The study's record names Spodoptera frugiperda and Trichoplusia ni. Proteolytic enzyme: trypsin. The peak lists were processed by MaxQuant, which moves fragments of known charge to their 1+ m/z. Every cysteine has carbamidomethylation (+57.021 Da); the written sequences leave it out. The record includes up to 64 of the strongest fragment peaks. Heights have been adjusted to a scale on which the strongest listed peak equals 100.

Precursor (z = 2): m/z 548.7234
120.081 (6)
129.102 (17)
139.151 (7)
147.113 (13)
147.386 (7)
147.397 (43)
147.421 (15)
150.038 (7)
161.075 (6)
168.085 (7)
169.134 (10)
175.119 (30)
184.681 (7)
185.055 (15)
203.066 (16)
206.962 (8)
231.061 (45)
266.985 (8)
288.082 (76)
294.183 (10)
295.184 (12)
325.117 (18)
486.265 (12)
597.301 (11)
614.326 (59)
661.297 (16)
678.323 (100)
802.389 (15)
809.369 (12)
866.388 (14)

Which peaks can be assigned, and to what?
175.119 -> y(1) +R; 678.323 -> y(5); 809.369 -> y(6) +M; 866.388 -> y(7) +G; 231.061 -> b(2) +DD; 288.082 -> b(3) +G; 486.265 -> y(4)-CH4SO; 614.326 -> y(5)-CH4SO; 661.297 -> y(5)-NH3; 802.389 -> y(7)-CH4SO; 203.066 -> a(2)

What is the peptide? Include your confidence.
DDGMQDM(+15.99)LR (almost certain)

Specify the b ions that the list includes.
b2 and b3.

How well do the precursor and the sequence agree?
The calculated m/z is 548.7235, so the error is -0.2 ppm.